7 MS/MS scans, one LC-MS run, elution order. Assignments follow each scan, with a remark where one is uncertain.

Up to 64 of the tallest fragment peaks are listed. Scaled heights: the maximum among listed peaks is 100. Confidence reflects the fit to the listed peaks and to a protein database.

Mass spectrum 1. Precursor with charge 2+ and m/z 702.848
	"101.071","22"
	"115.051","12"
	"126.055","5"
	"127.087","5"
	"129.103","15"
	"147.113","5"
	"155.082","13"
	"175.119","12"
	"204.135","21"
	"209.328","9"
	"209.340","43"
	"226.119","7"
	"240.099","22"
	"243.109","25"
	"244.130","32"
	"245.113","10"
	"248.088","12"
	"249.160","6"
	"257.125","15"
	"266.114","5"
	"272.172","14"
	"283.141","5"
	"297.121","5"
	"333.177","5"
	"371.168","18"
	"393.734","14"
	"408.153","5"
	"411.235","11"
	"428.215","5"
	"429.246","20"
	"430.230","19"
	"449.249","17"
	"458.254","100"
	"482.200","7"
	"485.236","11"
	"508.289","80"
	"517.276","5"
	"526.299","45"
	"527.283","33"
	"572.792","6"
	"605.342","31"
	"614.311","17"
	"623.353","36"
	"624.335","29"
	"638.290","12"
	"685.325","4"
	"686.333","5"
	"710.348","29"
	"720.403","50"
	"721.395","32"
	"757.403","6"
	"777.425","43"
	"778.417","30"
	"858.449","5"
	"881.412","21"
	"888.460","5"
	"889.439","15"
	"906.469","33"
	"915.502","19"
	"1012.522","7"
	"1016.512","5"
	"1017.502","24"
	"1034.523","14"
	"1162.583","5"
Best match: GGQQQQ[Deamidated]GPPPPQGK - 0.95
Molecular formula: C59H93N19O21; Intensity explained: 36%; Bond coverage: 11 of 13; Protein match: Salivary acidic proline-rich phosphoprotein 1/2 (PRH1, P02810); Residues: 77-90
Peaks accounted for:
mz,ion
101.071,immonium Q
115.051,b2
129.103,y1-H2O
147.113,y1
204.135,y2
243.109,b3
283.141,int. PQG
371.168,b4
411.235,y4-H2O
429.246,y4
482.200,b5-NH3
517.276,int. PPPPQ
526.299,y5
623.353,y6
720.403,y7
777.425,y8
889.439,y9-NH3
906.469,y9
1017.502,y10-NH3
1034.523,y10
1162.583,y11

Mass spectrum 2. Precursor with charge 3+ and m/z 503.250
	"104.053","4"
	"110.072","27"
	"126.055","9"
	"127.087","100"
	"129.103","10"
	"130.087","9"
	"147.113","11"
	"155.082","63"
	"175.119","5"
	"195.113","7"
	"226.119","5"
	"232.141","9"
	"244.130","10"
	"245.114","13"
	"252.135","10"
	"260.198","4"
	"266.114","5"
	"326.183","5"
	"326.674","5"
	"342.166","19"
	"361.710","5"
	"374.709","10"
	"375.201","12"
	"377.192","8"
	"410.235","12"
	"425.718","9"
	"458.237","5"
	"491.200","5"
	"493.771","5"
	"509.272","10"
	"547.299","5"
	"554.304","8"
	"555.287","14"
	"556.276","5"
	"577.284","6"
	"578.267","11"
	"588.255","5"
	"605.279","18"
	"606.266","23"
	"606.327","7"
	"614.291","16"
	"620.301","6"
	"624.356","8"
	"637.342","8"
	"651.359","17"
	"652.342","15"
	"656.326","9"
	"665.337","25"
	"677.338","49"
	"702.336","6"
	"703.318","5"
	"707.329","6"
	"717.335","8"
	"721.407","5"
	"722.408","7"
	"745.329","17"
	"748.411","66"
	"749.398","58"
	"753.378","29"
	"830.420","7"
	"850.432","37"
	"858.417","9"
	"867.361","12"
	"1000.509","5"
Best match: GPPQQGGHPPPPQ[Deamidated]GR - 0.90
Molecular formula: C65H98N22O20; Intensity explained: 43%; Bond coverage: 8 of 14; Protein match: Salivary acidic proline-rich phosphoprotein 1/2 (PRH1, P02810); Residues: 93-107
Peaks accounted for:
mz,ion
110.072,immonium H
127.087,a2
155.082,b2
175.119,y1
195.113,int. PP
226.119,int. PQ
232.141,y2
252.135,b3
326.674,y6(2+)
375.201,y7(2+)
458.237,y4
555.287,y5
605.279,int. PQQGGH
620.301,y12-NH3(2+)
652.342,y6
677.338,y13(2+)
749.398,y7

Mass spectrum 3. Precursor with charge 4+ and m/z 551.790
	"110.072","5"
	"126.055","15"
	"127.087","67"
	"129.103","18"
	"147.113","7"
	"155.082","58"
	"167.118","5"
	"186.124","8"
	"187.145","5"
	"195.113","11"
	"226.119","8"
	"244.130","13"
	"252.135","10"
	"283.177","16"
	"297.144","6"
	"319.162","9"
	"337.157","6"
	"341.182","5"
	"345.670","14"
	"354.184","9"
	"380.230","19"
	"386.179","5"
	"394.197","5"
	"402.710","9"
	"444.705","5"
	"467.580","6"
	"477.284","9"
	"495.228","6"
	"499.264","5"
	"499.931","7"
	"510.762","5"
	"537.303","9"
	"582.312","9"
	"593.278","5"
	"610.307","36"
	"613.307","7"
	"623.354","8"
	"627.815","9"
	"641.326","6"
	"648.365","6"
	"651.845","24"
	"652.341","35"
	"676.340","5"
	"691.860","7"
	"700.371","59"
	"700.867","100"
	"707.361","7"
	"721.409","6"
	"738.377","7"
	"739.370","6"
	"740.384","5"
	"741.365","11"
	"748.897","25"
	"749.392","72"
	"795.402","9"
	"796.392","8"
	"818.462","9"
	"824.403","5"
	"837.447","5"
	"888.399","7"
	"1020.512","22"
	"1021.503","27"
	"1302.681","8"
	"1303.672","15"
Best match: GNRPQGPPPPGKPQGPPPQGDK at M+1 - 0.90
Molecular formula: C96H151N31O29; Intensity explained: 54%; Bond coverage: 10 of 21; Protein match: Basic salivary proline-rich protein 1 (PRB1, P04280); Residues: 248-269
Peaks accounted for:
mz,ion
129.103,y1-H2O
147.113,y1
244.130,y2-H2O
252.135,int. GPP
283.177,int. PGK
297.144,b6-NH3(2+)
319.162,y3
345.670,b7-NH3(2+)
354.184,b7(2+)
380.230,int. PPGK
394.197,b8-NH3(2+)
402.710,b8(2+)
477.284,int. PPPGK
510.762,y10(2+)
582.312,a6
593.278,b6-NH3
610.307,b6
641.326,y6
651.845,y13(2+)
652.341,y13(2+) iso1
691.860,y14-NH3(2+)
700.371,y14(2+)
700.867,y14(2+) iso1
707.361,b7
738.377,y7
740.384,y15-NH3(2+)
748.897,y15(2+)
795.402,y8
1020.512,y10
1302.681,y13

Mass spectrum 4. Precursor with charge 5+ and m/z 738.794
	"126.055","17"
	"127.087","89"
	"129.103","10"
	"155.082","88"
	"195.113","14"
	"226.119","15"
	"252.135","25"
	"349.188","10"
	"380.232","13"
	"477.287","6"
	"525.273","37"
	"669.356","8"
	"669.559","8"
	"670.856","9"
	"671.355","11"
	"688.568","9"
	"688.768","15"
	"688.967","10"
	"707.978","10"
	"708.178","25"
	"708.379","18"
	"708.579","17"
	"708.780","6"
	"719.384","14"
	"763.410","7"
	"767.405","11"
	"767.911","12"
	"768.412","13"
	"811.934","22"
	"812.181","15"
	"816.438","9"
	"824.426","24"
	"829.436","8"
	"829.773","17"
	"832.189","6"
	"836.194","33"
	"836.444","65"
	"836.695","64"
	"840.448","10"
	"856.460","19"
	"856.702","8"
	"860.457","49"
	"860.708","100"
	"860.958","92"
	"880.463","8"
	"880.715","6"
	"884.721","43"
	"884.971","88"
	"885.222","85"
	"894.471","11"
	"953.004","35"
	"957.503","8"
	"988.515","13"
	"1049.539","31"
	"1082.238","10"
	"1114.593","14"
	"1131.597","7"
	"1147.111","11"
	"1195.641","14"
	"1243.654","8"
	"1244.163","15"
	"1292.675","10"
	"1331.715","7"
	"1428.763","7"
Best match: GPPPPPGKPQGPPPQGGNKPQGPPPPGKPQGPPPQGGSK - 0.90
Molecular formula: C166H257N49O47; Intensity explained: 39%; Bond coverage: 14 of 38; Protein match: Basic salivary proline-rich protein 2 (PRB2, P02812)
Peaks accounted for:
mz,ion
127.087,a2
129.103,y1-H2O
155.082,b2
252.135,b3
349.188,b4
380.232,int. PPGK
525.273,y11(2+)
688.568,y36(5+)
688.768,y36(5+) iso1
688.967,y36(5+) iso2
707.978,y37(5+)
708.178,y37(5+) iso1
708.379,y37(5+) iso2
708.579,y37(5+) iso3
763.410,y16(2+)
767.405,y8
811.934,y17(2+)
824.426,y9
840.448,y18(2+)
953.004,y20(2+)
1049.539,y11
1082.238,y34(3+)
1114.593,y35(3+)
1131.597,b24(2+)
1243.654,y26(2+)
1244.163,y26(2+) iso1
1331.715,y14
1428.763,y15

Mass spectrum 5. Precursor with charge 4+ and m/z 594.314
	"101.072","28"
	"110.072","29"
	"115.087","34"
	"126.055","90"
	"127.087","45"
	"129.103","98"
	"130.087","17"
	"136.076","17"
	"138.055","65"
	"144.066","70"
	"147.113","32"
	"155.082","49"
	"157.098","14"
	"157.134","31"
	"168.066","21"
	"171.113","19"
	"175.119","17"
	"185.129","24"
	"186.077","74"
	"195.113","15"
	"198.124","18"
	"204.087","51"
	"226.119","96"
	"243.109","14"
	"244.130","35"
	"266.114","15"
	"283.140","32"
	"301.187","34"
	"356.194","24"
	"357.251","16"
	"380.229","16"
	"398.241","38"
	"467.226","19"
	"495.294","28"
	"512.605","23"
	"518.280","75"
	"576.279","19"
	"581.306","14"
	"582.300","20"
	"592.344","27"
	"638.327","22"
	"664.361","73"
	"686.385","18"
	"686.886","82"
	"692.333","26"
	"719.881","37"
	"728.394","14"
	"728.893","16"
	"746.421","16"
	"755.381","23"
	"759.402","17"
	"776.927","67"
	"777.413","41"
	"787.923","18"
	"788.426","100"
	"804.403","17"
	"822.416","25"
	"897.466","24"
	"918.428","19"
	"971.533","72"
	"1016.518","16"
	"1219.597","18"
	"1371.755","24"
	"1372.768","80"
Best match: IAGNPQGPSPQGGNKPQGPPPPPGK - 0.99
Molecular formula: C104H164N32O32; Intensity explained: 39%; Bond coverage: 14 of 24; Protein match: Basic salivary proline-rich protein 1 (PRB1, P04280); Residues: 32-56
Peaks accounted for:
mz,ion
101.072,immonium Q
129.103,y1-H2O
130.087,y1-NH3
147.113,y1
157.134,a2
185.129,b2
243.109,int. AGN
283.140,int. PQG
301.187,y3
356.194,b4
380.229,y4-H2O
398.241,y4
467.226,int. PQGPS
495.294,y5
518.280,y16(3+)
581.306,b6
582.300,int. PQGGNK
592.344,y6
638.327,b7
664.361,y14(2+)
719.881,y15-NH3(2+)
728.394,y15(2+)
728.893,y15(2+) iso1
746.421,y8
804.403,b9-H2O
822.416,b9
897.466,y19(2+)
971.533,y10

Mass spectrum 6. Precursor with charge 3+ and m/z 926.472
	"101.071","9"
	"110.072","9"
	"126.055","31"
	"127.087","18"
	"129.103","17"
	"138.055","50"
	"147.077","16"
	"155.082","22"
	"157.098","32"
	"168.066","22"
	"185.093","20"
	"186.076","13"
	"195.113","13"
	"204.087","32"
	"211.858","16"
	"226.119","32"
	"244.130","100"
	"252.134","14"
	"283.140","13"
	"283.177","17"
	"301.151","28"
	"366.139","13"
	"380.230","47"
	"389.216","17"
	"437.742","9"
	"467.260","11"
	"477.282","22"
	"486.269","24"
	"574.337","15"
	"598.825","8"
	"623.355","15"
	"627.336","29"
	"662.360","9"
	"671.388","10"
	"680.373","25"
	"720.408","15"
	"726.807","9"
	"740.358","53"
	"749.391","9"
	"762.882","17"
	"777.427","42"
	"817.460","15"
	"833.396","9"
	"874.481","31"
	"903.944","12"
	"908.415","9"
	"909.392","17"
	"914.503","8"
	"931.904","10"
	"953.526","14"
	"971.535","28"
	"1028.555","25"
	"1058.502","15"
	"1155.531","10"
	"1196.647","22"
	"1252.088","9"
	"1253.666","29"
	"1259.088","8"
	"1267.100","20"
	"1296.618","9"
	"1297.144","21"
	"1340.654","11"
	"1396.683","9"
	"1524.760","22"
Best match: SPPGKPQGPPPQGGNQPQGPPPPPGKPQG - 0.90
Molecular formula: C123H189N37O37; Intensity explained: 43%; Bond coverage: 12 of 28
Peaks accounted for:
mz,ion
101.071,immonium Q
157.098,a2
185.093,b2
252.134,int. PPG
283.140,y3-H2O
283.177,int. PGK
301.151,y3
380.230,int. PPGK
389.216,y8(2+)
437.742,y9(2+)
467.260,b5
477.282,int. PPGKP
486.269,y5
574.337,int. PPPPGK
627.336,y13(2+)
680.373,y7
749.391,b8
762.882,b16(2+)
777.427,y8
874.481,y9
903.944,b19(2+)
971.535,y10
1028.555,y11
1253.666,y13
1396.683,b15
1524.760,b16

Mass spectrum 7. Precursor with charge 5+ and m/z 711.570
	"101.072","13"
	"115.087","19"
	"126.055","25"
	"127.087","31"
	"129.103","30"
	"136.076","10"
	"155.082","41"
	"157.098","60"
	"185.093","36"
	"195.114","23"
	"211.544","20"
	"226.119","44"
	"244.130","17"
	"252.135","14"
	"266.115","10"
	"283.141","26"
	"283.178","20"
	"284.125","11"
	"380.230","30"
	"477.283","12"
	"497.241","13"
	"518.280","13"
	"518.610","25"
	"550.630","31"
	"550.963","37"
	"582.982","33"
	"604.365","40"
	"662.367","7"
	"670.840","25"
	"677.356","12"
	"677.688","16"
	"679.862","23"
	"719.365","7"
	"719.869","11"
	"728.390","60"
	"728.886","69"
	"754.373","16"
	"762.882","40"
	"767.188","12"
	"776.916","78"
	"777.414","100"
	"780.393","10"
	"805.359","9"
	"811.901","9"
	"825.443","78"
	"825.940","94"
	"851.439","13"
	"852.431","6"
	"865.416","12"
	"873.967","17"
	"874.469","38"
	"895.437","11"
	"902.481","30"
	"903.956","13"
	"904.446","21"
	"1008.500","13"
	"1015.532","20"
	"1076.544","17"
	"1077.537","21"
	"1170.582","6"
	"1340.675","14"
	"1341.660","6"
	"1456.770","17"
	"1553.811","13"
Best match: SPPGKPQGPPPQGGNQPQGPPPPPGKPQGPPPQGGNK at M+1 - 0.75; alternatively SPPGKPQGPPPQGGNQPQ[Deamidated]GPPPPPGKPQGPPPQGGNK - 0.15
Peaks accounted for (best match):
mz,ion
101.072,immonium Q
129.103,y1-H2O
157.098,a2
185.093,b2
244.130,y2-NH3
252.135,y5(2+)
283.141,int. PQG
283.178,int. PGK
380.230,int. PPGK
477.283,int. PPGKP
518.280,y16(3+)
518.610,y16(3+) iso1
550.630,y17(3+)
550.963,y17(3+) iso1
582.982,y18(3+)
679.862,y14(2+)
728.390,y15(2+)
728.886,y15(2+) iso1
754.373,b16-NH3(2+)
762.882,b16(2+)
776.916,y16(2+)
777.414,y16(2+) iso1
825.443,y17(2+)
825.940,y17(2+) iso1
851.439,y9
873.967,y18(2+)
874.469,y18(2+) iso1
895.437,b19-NH3(2+)
902.481,y19(2+)
903.956,b19(2+)
1076.544,y11

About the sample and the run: The sample was prepared from Homo sapiens. The sample: material: stimulated saliva; extract: LysC and trypsin digest; method: nano-LC C18 reversed phase, Q Exactive HF, top12 DDA HCD. Fragmentation method: HCD.